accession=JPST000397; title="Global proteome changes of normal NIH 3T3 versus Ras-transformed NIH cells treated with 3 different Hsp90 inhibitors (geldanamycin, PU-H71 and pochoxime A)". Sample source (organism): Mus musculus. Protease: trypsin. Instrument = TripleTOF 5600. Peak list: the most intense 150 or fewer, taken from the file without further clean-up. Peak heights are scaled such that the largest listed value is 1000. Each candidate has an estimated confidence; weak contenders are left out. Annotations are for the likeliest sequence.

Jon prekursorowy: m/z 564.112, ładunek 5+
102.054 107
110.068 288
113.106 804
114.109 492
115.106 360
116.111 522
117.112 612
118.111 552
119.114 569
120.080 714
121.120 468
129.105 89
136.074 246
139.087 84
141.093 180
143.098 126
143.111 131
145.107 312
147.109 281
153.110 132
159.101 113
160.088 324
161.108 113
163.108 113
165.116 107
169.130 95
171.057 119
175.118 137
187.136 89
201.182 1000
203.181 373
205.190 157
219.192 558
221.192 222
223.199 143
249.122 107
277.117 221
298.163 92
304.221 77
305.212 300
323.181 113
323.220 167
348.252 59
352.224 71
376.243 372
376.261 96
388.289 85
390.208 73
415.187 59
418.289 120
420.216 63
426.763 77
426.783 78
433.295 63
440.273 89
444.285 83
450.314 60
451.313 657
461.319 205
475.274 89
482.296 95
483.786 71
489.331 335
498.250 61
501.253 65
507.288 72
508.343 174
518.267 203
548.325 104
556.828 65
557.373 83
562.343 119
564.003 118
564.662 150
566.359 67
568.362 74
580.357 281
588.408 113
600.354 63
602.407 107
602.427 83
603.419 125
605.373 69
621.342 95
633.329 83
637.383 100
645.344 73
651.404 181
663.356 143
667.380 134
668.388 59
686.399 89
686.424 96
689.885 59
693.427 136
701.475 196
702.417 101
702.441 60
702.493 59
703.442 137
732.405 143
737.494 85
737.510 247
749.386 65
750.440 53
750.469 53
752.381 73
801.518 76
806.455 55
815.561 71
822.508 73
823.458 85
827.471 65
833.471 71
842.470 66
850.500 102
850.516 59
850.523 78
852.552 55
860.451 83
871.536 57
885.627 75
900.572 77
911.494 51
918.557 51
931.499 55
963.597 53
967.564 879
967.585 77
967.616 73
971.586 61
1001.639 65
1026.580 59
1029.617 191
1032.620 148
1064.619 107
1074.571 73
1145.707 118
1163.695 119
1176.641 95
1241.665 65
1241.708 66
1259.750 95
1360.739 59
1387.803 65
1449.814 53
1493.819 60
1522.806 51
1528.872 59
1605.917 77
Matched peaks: 451.313 y1 +K(+304.21), 580.357 y2 +E, 651.404 y3 +A, 750.469 y4 +V, 1026.580 y6 +FE, 663.356 y9^2 +NNA, 737.510 b1 +(+304.21)-K(+304.21), 852.552 b2 +D, 967.564 b3 +D, 1064.619 b4 +P, 1163.695 b5 +V, 689.885 b7^2 +TN, 1605.917 b9 +LN, 562.343 y2-H2O, 475.274 b3-H2O^2, 1074.571 b14-H2O^2, 102.054 Imm-E, 305.212 intact tag, 113.106 reporter, 114.109 reporter, 115.106 reporter, 116.111 reporter, 117.112 reporter, 118.111 reporter, 119.114 reporter, 121.120 reporter
Ranking:
#1 (+304.21)-K(+304.21)DDPVTNLNNAFEVAEK(+304.21) [very high]
PTMs: an iTRAQ 8-plex tag on the N-terminus, an iTRAQ 8-plex tag on K1 and an iTRAQ 8-plex tag on K17
Formula: C103[13C]21H202N31[15N]3O39
Theoretical neutral mass: 2815.5484 Da
Explained intensity: 34%
Measured neutral mass: 2815.524 Da
Looks chimeric with: (+304.21)-K(+304.21)YEM(+15.99)FAQTLQQSR, charge 4, m/z 564.31; its peaks: 175.118 y1, 390.208 y3, 518.267 y4, 900.572 b2, 931.499 y8, 1029.617 b3